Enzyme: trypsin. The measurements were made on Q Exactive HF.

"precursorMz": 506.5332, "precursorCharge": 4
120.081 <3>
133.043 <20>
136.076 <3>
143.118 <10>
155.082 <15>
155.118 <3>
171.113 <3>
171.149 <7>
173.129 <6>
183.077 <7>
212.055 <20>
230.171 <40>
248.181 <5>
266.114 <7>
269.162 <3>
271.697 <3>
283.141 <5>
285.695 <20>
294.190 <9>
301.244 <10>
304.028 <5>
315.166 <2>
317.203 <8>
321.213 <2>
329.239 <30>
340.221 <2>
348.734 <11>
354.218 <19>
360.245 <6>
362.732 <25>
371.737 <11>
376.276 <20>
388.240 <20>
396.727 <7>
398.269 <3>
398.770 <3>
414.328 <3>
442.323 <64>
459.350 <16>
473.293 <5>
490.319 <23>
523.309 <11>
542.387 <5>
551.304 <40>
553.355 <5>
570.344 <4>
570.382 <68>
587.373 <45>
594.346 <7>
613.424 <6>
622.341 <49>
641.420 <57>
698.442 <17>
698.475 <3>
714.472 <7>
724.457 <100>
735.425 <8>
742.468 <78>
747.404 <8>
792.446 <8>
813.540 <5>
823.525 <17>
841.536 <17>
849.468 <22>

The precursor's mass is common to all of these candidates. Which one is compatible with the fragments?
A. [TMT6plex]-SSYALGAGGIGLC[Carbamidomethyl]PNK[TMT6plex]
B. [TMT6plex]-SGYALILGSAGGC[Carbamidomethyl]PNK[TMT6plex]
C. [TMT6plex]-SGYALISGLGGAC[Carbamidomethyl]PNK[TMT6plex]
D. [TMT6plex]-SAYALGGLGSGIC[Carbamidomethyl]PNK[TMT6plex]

[TMT6plex]-SAYALGGLGSGIC[Carbamidomethyl]PNK[TMT6plex], listed as D. Match counts for b and y ions: 6 for A, 6 for B, 6 for C and 12 for D.

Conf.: near certain
Interpreted peaks: immonium C(cam) (133.043); immonium Y (136.076); intact tag (230.171); y3^2+ (294.190); GLGS internal (315.166); b1 (317.203); a2 (360.245); y1 (376.276); b2 (388.240); y2-17 (473.293); y2 (490.319); a3 (523.309); b3 (551.304); y3-17 (570.344); y3 (587.373); a4 (594.346); b4 (622.341); b5 (735.425); y4 (747.404); b6 (792.446); b7 (849.468)